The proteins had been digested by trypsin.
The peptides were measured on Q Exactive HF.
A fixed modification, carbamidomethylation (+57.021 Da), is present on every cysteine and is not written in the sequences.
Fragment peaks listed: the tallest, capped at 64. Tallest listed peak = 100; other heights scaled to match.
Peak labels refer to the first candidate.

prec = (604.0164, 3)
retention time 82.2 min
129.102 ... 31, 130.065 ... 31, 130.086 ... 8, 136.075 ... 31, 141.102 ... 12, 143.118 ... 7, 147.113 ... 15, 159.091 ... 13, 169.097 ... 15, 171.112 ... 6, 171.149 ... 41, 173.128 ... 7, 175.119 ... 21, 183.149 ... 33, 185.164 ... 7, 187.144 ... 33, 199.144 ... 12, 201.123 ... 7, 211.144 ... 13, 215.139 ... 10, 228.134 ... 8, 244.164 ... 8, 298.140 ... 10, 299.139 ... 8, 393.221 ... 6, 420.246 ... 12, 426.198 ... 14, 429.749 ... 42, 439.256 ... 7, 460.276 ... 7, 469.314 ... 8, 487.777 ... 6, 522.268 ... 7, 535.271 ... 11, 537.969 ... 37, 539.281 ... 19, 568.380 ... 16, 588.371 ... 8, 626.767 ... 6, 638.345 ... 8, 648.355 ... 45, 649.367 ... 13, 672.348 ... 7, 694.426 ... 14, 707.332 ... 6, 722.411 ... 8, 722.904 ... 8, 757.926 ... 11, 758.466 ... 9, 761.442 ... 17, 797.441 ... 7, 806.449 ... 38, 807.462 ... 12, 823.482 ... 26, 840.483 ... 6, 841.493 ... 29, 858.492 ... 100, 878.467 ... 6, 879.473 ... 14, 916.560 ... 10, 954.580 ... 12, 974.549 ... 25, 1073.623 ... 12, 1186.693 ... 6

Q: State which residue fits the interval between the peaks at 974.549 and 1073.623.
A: The match is valine (V): gap 99.074, residue mass 99.068.

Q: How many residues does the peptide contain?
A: Length: 17 residues.

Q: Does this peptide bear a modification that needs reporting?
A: None.

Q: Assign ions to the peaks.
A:
147.113  y1
460.276  y4
588.371  y5
758.466  y7
974.549  y9
487.777  y9^2
1073.623  y10
1186.693  y11
722.411  y13^2
757.926  y14^2
806.449  y15^2
537.969  y15^3
199.144  b2
129.102  y1-18
130.086  y1-17
649.367  y12-17^2
797.441  y15-18^2
171.149  a2
298.140  internal PAE
426.198  internal PAEQ
539.281  internal PAEQL
638.345  internal PAEQLV

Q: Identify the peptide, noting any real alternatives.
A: VVPAEQLVSEAVKLAEK
Confidence: very high